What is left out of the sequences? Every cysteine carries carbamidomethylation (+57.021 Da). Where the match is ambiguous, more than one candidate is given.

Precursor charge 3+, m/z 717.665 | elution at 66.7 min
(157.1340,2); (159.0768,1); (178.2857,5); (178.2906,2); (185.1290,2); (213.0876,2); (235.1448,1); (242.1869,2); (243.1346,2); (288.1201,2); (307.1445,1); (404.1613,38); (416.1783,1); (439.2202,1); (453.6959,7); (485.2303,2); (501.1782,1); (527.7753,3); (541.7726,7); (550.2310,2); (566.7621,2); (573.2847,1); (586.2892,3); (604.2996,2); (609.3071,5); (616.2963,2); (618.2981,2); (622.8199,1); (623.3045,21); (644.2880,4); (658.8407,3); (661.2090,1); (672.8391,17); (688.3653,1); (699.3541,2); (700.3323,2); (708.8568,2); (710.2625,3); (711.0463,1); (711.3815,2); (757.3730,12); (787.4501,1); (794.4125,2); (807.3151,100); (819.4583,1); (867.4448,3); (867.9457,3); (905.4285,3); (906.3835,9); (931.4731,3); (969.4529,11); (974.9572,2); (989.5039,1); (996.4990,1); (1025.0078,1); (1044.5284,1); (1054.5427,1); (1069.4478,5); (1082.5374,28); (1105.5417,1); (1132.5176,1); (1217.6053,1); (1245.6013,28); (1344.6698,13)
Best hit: VEMHFLPDIYVPCDQCK
Reliability: 99%
Elemental formula: C95H143N23O28S3; Explained intensity: 80%; Bond coverage: 9 of 16; Source protein: UvrABC system protein A (uvrA, Q8X5U9); Organism: Escherichia coli; Measured neutral mass: 2149.973 Da; Order not fixed by the main ion series: V1-F5, P7-D8, D14-Q15, C16-K17
Matched peaks:
807.3151,y6
404.1613,y6^2+
1082.5374,b9
1245.6013,b10
623.3045,b10^2+
672.8391,b11^2+
1344.6698,b11
757.3730,b6
969.4529,b8
906.3835,y7
541.7726,b9^2+
453.6959,y7^2+
1069.4478,y8
644.2880,b5
710.2625,y5
485.2303,b8^2+
213.0876,internal-PD
550.2310,y4
616.2963,a5
501.1782,internal-PCDQ
1054.5427,a9
661.2090,internal-PCDQC
307.1445,y2
1217.6053,a10
Looks chimeric with: TGEQFERPVTVGYMYMLK, charge 3, m/z 717.02; its peaks: b2 159.0768, b3 288.1201, b4 416.1783, y7 905.4285, y9 1105.5417

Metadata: The biological material was derived from Escherichia coli. Experimental condition: fraction: peptide SEC fraction 8. The peptides come from proteins digested with trypsin. MS/MS on Orbitrap Fusion Lumos, fragmentation by HCD.